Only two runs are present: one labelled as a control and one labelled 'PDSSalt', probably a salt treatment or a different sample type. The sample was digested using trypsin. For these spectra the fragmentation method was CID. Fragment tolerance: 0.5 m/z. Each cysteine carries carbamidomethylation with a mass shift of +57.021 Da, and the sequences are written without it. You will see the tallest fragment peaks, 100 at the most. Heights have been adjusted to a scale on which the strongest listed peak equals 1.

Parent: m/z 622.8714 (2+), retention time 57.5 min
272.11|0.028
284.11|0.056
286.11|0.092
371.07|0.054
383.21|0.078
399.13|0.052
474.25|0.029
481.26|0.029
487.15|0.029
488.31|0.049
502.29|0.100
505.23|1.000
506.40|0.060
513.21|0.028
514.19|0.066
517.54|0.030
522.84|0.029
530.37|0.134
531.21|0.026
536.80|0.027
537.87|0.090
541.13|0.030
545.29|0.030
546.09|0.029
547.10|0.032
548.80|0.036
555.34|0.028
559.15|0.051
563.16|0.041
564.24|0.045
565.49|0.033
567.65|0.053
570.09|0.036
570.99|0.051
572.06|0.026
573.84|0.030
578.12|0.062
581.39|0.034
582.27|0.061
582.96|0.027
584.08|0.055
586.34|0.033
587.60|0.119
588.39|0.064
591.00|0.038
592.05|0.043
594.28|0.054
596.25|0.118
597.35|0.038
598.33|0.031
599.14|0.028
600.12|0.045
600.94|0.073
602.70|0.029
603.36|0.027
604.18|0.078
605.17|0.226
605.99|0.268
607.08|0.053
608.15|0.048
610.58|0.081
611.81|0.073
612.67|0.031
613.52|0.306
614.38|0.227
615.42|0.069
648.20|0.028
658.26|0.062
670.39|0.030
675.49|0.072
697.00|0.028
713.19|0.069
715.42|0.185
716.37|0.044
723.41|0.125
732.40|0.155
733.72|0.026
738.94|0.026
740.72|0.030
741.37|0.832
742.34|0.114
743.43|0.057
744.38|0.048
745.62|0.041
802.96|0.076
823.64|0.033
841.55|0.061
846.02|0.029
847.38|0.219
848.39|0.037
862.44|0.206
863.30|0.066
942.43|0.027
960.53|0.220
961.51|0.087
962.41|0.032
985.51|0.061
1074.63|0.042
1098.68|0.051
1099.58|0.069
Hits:
1. AVLVFGGVNQLK	secure
Modified residues: none; Chemical formula: C58H97N15O15; Precursor mass error: -0.5 ppm; Matched intensity: 20%; Bonds covered: 8 of 11; Precursor neutral mass: 1243.728 Da; Order not fixed by the main ion series: G6-V8, N9-Q10
What each peak is:
b3+	284.11
b4+	383.21
y4+	502.29
b5+	530.37
b5+ M+1	531.21
y10++	537.87
y11++	587.60
precursor-H2O++	613.52
y7+	715.42
y7+ M+1	716.37
y8+	862.44
y8+ M+1	863.30
y9+	961.51
y9+ M+1	962.41
b10+	985.51
y10+	1074.63
b11+	1098.68